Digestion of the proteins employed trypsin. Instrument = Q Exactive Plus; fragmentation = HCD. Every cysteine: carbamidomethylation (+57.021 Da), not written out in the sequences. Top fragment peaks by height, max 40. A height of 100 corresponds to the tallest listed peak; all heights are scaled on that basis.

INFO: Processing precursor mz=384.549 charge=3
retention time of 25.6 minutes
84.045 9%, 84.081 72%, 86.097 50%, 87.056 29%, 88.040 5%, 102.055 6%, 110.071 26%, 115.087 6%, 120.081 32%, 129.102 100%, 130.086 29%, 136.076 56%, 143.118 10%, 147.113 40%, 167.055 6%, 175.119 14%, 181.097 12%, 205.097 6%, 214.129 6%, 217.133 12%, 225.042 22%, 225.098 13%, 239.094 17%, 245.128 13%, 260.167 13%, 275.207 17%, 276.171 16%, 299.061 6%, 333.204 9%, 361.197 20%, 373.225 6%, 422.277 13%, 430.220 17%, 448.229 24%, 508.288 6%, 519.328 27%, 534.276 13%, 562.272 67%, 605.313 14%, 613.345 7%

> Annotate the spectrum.
147.113: y1 +K, 275.207: y2 +K, 422.277: y3 +F, 519.328: y4 +P, 260.167: y4(2+), 214.129: b2 +RG, 361.197: b3 +F, 448.229: b4 +S, 562.272: b5 +N, 129.102: y1-H2O, 130.086: y1-NH3, 430.220: b4-H2O, 333.204: a3, 534.276: a5, 373.225: internal PFK, 84.081: imm(K-NH3), 87.056: imm(N), 120.081: imm(F)

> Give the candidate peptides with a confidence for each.
RGFSNAPFKK (prob. 0.99)

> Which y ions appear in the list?
y1, y2, y3 and y4.

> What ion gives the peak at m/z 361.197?
That peak, m/z 361.197, is b3: the first 3 residues (RGF), charge 1+.

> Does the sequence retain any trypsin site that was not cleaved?
Uncut after R1 and K9; total 2.